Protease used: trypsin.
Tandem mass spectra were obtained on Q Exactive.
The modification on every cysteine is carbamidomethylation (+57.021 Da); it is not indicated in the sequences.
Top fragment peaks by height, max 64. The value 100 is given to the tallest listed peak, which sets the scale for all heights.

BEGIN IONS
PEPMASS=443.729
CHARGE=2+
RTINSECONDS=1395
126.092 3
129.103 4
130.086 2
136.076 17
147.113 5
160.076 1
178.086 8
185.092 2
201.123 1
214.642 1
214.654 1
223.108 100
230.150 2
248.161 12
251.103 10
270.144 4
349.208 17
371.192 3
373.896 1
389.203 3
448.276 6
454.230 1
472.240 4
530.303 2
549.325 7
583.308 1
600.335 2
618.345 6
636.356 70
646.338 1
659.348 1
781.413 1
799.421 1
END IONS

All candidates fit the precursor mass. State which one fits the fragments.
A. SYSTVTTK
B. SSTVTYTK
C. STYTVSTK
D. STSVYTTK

Candidate A, SYSTVTTK. Matched ions (b and y): 8 for A, 3 for B, 3 for C and 4 for D.

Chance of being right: 0.99
Interpreted peaks: 223.108: a2; 636.356: y6; 136.076: imm(Y); 349.208: y3; 248.161: y2; 251.103: b2; 549.325: y5; 618.345: y6-H2O; 448.276: y4; 147.113: y1; 129.103: y1-H2O; 389.203: internal STVT; 230.150: y2-H2O; 130.086: y1-NH3; 799.421: y7; 781.413: y7-H2O; 201.123: internal TV